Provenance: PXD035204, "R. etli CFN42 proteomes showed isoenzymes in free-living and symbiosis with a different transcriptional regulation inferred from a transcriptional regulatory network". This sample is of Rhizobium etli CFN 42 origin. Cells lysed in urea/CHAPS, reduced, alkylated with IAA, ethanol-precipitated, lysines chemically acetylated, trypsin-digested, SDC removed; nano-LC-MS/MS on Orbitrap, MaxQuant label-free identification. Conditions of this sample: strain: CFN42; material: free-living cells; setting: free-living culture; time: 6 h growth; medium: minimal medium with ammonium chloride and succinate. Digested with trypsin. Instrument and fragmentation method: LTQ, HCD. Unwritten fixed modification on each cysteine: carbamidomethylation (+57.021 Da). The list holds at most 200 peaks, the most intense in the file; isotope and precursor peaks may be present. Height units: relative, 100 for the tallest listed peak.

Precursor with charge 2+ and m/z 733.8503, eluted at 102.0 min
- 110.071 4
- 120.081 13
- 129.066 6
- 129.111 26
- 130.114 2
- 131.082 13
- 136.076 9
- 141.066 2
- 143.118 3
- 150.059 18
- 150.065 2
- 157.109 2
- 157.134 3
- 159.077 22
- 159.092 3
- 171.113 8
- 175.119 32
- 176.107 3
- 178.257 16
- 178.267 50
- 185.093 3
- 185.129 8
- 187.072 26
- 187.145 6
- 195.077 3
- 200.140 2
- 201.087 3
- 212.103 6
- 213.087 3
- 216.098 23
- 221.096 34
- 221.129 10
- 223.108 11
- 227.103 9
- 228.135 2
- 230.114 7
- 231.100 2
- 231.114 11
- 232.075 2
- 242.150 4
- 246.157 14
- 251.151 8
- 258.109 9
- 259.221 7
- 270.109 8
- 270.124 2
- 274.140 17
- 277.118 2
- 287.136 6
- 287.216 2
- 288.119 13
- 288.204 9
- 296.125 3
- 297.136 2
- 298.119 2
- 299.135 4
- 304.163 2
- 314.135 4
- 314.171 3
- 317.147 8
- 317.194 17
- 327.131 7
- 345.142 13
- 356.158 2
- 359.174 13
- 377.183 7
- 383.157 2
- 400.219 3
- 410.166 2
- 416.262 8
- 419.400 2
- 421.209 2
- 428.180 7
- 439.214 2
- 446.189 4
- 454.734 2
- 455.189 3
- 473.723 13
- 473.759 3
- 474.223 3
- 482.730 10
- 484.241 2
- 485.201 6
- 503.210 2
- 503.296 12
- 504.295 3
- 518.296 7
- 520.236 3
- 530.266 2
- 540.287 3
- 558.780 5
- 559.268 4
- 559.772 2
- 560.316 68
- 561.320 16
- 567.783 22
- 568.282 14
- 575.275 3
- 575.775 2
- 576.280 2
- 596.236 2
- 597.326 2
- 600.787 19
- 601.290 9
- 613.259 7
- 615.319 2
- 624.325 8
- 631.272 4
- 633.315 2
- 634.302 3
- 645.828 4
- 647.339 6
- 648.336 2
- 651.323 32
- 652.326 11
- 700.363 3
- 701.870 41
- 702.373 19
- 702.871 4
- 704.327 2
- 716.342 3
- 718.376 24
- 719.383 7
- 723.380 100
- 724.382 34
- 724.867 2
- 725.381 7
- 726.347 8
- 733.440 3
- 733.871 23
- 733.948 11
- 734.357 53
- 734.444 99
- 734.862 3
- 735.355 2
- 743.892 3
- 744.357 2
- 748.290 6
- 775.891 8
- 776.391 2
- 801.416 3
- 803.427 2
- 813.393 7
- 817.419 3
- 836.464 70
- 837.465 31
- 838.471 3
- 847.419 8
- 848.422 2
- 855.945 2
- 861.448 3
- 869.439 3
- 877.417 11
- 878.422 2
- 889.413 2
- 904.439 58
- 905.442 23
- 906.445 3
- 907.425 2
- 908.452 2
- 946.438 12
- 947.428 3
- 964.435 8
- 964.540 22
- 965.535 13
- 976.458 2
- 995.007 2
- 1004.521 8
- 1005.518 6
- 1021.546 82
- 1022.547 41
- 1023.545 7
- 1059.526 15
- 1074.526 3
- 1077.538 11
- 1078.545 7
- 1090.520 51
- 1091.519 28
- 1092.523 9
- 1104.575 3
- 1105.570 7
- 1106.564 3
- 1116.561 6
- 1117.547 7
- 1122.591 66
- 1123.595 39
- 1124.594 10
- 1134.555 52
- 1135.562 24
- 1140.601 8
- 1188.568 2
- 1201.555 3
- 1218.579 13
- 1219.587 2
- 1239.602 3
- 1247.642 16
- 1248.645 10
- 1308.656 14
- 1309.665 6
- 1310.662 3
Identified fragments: y1 (175.119), y2 (288.204), y4 (518.296), y5 (647.339), y6 (718.376), y7 (847.419), y8 (904.439), y9 (1090.520), y10 (1218.579), b3 (377.183), y1-H2O (157.109), y3-NH3 (400.219), y6-H2O (700.363), y10-NH3 (1201.555), y10-H2O++ (600.787), b2-H2O (231.114), b3-H2O (359.174), a2 (221.129), immonium F (120.081), immonium W (159.092), y10-H2O++ isotope (601.290), y6 isotope (719.383), y7 isotope (848.422), y8 isotope (905.442), y8 2nd isotope (906.445), y9 isotope (1091.519), y9 2nd isotope (1092.523), y10 isotope (1219.587)
Candidate: FTQWGEAETEIR 0.99
Molecular formula: C65H95N17O22
Theoretical neutral mass: 1465.6838 Da
Mass error: +1.6 ppm
Explained intensity: 17%
Bonds covered: 9 of 11
Species: Rhizobium etli
Precursor neutral mass: 1465.686 Da
Stretches of unproven order: F1-T2, T9-E10